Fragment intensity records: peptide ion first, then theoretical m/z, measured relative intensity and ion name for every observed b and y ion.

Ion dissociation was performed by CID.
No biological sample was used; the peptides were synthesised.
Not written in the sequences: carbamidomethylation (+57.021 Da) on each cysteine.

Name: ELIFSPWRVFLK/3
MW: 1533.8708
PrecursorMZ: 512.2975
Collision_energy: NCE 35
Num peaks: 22
147.113 1 y1
204.136 1 y3 2+
243.134 4 b2
260.197 1 y2
331.721 5 y5 2+
356.218 1 b3
407.265 1 y3
473.287 24 y7 2+
503.286 17 b4
506.334 5 y4
516.803 18 y8 2+
590.318 100 b5
590.337 100 y9 2+
638.348 1 b10 2+
646.879 18 y10 2+
662.435 1 y5
687.371 1 b6
694.890 1 b11 2+
703.421 1 y11 2+
848.514 1 y6
945.567 1 y7
1128.620 1 b9

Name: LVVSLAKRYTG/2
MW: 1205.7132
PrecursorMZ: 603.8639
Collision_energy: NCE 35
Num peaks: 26
177.087 1 y2
213.160 14 b2
312.228 4 b3
340.150 2 y3
348.195 2 y6 2+
356.242 1 b7 2+
399.260 4 b4
404.737 5 y7 2+
434.292 3 b8 2+
448.253 29 y8 2+
496.251 21 y4
497.788 100 y9 2+
512.344 3 b5
515.824 5 b9 2+
547.322 16 y10 2+
566.348 8 b10 2+
583.381 4 b6
624.346 26 y5
695.383 48 y6
711.476 1 b7
808.468 18 y7
867.577 6 b8
895.500 39 y8
994.568 30 y9
1030.641 1 b9
1093.636 1 y10

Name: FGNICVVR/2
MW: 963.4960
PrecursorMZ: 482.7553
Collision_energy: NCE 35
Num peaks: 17
175.119 10 y1
205.097 9 b2
267.147 1 y4 2+
274.187 15 y2
319.140 26 b3
323.689 1 y5 2+
373.256 16 y3
380.710 14 y6 2+
409.221 2 y7 2+
432.224 21 b4
533.286 100 y4
592.255 4 b5
646.370 30 y5
691.323 5 b6
760.413 24 y6
790.392 8 b7
817.435 16 y7

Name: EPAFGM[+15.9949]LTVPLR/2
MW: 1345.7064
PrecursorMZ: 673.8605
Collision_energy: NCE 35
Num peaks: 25
227.103 1 b2
288.203 1 y2
298.140 1 b3
385.256 100 y3
423.249 1 y7 2+
445.208 1 b4
451.760 1 y8 2+
484.324 23 y4
502.230 1 b5
525.294 7 y9 2+
560.813 8 y10 2+
585.372 15 y5
609.339 2 y11 2+
649.265 1 b6
698.456 10 y6
762.349 1 b7
845.491 13 y7
863.397 2 b8
902.513 15 y8
962.465 6 b9
1049.581 2 y9
1059.518 1 b10
1120.618 1 y10
1172.602 1 b11
1217.671 1 y11

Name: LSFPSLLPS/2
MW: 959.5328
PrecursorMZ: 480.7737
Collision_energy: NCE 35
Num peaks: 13
201.123 2 b2
203.103 79 y2
316.187 84 y3
348.192 4 b3
445.245 11 b4
516.303 8 y5
532.277 2 b5
613.356 16 y6
645.361 88 b6
758.445 100 b7
760.424 5 y7
847.456 2 y8
855.497 2 b8

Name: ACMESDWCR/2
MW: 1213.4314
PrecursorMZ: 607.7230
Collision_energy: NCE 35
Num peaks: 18
175.119 2 y1
232.075 28 b2
318.632 1 y4 2+
335.150 14 y2
362.148 1 y5 2+
363.116 11 b3
492.158 28 b4
492.189 28 y7 2+
521.229 20 y3
572.204 20 y8 2+
579.190 5 b5
636.256 18 y4
694.217 11 b6
723.288 59 y5
852.331 57 y6
880.296 8 b7
983.371 100 y7
1040.327 9 b8

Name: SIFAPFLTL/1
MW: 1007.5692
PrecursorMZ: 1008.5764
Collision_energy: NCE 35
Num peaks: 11
346.234 3 y3
348.192 1 b3
419.229 2 b4
493.302 1 y4
516.282 1 b5
590.355 100 y5
661.392 28 y6
663.350 12 b6
776.434 37 b7
808.460 25 y7
877.482 59 b8

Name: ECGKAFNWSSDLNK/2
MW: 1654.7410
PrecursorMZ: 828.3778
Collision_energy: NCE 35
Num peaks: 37
261.156 10 y2
290.081 5 b2
347.102 2 b3
374.240 34 y3
404.176 3 b7 2+
425.209 1 y7 2+
475.197 4 b4
482.230 1 y8 2+
489.267 10 y4
497.216 1 b8 2+
540.732 1 b9 2+
546.234 10 b5
555.764 1 y9 2+
576.299 24 y5
584.248 1 b10 2+
591.283 1 y10 2+
641.761 3 b11 2+
655.330 10 y11 2+
663.331 64 y6
683.841 41 y12 2+
693.302 15 b6
698.304 2 b12 2+
763.856 68 y13 2+
807.345 13 b7
849.410 42 y7
963.453 63 y8
993.425 15 b8
1080.457 6 b9
1110.521 80 y9
1167.489 5 b10
1181.559 100 y10
1282.516 29 b11
1309.654 4 y11
1366.675 15 y12
1395.600 12 b12
1509.643 11 b13
1526.706 1 y13

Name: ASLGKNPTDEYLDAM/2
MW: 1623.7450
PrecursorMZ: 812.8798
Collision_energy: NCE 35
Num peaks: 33
272.160 1 b3
329.182 1 b4
336.122 6 y3
385.214 2 b8 2+
449.206 7 y4
457.277 12 b5
507.249 3 b10 2+
571.320 31 b6
588.780 11 b11 2+
612.270 15 y5
645.322 16 b12 2+
648.792 3 y11 2+
668.373 6 b7
677.303 6 y12 2+
702.836 100 b13 2+
733.845 22 y13 2+
738.354 80 b14 2+
741.312 14 y6
769.420 18 b8
777.361 7 y14 2+
856.339 4 y7
884.447 23 b9
957.387 2 y8
1013.490 35 b10
1054.440 28 y9
1168.483 9 y10
1176.553 26 b11
1289.637 31 b12
1296.578 3 y11
1353.599 5 y12
1404.664 11 b13
1466.683 1 y13
1475.701 2 b14

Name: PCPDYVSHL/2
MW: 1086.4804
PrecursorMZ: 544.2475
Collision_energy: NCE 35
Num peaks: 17
228.134 1 y4 2+
258.091 40 b2
269.161 3 y2
356.193 7 y3
415.706 1 y7 2+
455.261 2 y4
470.170 12 b4
478.700 14 b8 2+
495.721 10 y8 2+
618.325 6 y5
633.234 1 b5
732.302 7 b6
733.352 3 y6
819.334 3 b7
830.404 100 y7
956.393 1 b8
990.435 2 y8

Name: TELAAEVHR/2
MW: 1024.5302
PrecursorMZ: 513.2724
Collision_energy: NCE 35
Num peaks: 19
175.119 9 y1
231.098 62 b2
306.167 5 y5 2+
312.178 20 y2
341.685 6 y6 2+
344.182 39 b3
398.227 100 y7 2+
411.246 28 y3
415.219 19 b4
462.749 5 y8 2+
486.256 18 b5
540.289 46 y4
611.326 93 y5
615.298 7 b6
682.363 98 y6
714.367 6 b7
795.447 78 y7
851.426 12 b8
924.490 1 y8

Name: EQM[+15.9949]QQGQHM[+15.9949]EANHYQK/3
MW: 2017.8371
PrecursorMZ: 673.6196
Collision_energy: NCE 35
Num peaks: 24
258.108 2 b2
345.172 2 y5 2+
380.690 20 y6 2+
405.144 5 b3
438.235 21 y3
533.202 3 b4
575.294 5 y4
587.259 73 y9 2+
630.243 16 b10 2+
651.288 24 y10 2+
665.761 14 b11 2+
679.799 100 y11 2+
689.337 2 y5
722.783 2 b12 2+
743.828 28 y12 2+
760.374 8 y6
791.312 10 b13 2+
846.341 4 b7
872.844 31 b14 2+
881.375 36 y14 2+
936.873 35 b15 2+
983.400 2 b8
1036.452 2 y8
1330.515 5 b11